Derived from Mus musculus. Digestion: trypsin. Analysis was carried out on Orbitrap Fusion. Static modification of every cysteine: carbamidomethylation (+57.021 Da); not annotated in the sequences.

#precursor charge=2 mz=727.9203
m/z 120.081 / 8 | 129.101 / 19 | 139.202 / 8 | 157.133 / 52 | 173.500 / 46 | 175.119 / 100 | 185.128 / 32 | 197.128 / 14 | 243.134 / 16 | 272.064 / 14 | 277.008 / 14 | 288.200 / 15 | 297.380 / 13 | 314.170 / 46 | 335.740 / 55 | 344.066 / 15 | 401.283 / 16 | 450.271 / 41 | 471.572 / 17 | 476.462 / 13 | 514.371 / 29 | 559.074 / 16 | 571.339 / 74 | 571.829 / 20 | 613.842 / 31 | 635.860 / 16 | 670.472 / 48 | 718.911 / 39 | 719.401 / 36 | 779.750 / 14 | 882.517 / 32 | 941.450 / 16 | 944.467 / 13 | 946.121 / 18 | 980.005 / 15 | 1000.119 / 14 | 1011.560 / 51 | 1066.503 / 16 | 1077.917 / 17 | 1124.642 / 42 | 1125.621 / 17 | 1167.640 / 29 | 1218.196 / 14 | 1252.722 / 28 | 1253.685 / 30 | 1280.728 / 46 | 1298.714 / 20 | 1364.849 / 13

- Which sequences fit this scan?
  ALELENDRLLLR
Conf.: almost certain, 99%

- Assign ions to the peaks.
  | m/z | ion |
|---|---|
| 175.119 | y1 |
| 288.200 | y2 |
| 401.283 | y3 |
| 514.371 | y4 |
| 670.472 | y5 |
| 450.271 | y7^2 |
| 571.339 | y9^2 |
| 635.860 | y10^2 |
| 185.128 | b2 |
| 314.170 | b3 |
| 941.450 | b8 |
| 1167.640 | b10 |
| 1280.728 | b11 |
| 882.517 | y7-NH3 |
| 1011.560 | y8-NH3 |
| 1124.642 | y9-NH3 |
| 1252.722 | y10-H2O |
| 1253.685 | y10-NH3 |
| 157.133 | a2 |
| 718.911 | p-H2O^2 |
| 719.401 | p-NH3^2 |
| 243.134 | int LE |

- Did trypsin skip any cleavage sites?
  Uncut after R8; total 1.

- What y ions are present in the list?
  y1, y2, y3, y4, y5, y7, y9 and y10.

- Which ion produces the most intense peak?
  It is y1 at m/z 175.119: the last residue (R), charge 1+.